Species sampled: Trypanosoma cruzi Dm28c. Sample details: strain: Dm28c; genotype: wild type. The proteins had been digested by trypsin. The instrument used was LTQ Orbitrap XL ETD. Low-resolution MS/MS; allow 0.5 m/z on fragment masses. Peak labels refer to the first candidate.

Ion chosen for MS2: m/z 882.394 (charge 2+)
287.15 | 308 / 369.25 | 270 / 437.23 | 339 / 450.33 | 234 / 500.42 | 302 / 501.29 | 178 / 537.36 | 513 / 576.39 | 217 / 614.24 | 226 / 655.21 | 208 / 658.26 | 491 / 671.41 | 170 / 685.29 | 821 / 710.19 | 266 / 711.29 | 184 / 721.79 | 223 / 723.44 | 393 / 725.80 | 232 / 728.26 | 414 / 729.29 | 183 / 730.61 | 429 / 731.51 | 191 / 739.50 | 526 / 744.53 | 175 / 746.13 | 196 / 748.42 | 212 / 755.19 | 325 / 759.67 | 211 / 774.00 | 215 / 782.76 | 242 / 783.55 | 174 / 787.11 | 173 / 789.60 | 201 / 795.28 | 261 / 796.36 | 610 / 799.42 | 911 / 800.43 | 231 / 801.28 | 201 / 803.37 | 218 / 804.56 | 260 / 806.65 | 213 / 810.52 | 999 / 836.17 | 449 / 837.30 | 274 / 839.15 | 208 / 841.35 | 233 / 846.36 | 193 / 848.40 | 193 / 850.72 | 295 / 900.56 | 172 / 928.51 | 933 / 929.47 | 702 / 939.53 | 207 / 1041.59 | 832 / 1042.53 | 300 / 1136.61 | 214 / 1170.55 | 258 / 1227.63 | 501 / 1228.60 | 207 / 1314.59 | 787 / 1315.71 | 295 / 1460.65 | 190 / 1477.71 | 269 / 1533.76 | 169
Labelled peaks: 287.15 b2+, 369.25 y3+, 450.33 b3+, 500.42 y4+, 537.36 b4+, 576.39 b5-H2O+, 614.24 y11++, 658.26 y12++, 685.29 y6+, 723.44 b6+, 739.50 y13++, 796.36 y14++, 799.42 y7+, 800.43 y7+ isotope, 928.51 y8+, 929.47 y8+ isotope, 1041.59 y9+, 1042.53 y9+ isotope, 1136.61 b10+, 1170.55 y10+, 1227.63 y11+, 1228.60 y11+ isotope, 1314.59 y12+, 1315.71 y12+ isotope, 1460.65 y13-NH3+, 1477.71 y13+
What it could be:
* [Acetyl]-MIYSGEIENGQMHGR | 0.99
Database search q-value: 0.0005 | Precursor neutral mass: 1762.773 Da | Stretches of unproven order: H13-R15